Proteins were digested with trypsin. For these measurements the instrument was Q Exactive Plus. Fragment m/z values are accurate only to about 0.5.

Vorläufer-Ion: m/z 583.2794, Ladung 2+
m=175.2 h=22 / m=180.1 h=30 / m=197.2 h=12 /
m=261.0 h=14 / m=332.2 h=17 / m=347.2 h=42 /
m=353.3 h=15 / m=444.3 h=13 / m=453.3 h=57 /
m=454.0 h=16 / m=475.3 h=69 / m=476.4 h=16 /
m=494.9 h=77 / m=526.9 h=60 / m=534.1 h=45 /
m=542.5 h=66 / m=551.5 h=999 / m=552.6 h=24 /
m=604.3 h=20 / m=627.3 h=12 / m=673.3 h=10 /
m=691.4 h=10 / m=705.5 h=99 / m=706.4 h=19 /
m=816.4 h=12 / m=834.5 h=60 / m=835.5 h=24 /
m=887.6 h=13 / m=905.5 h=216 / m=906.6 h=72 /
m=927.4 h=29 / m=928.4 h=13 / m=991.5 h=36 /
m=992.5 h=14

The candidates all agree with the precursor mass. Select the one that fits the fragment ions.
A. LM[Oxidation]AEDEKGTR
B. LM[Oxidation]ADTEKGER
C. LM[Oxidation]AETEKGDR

The answer is C. A count of matched b and y ions gives 10 for A, 8 for B and 14 for C.

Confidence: confident
Ions assigned: [(175.2, "y1"), (347.2, "y3"), (475.3, "y4"), (604.3, "y5"), (705.5, "y6"), (834.5, "y7"), (905.5, "y8"), (453.3, "y8(2+)"), (526.9, "y9(2+)"), (332.2, "b3"), (691.4, "b6"), (991.5, "b9"), (816.4, "y7-H2O"), (673.3, "b6-H2O"), (476.4, "y4 13C"), (706.4, "y6 13C"), (835.5, "y7 13C"), (906.6, "y8 13C"), (992.5, "b9 13C")]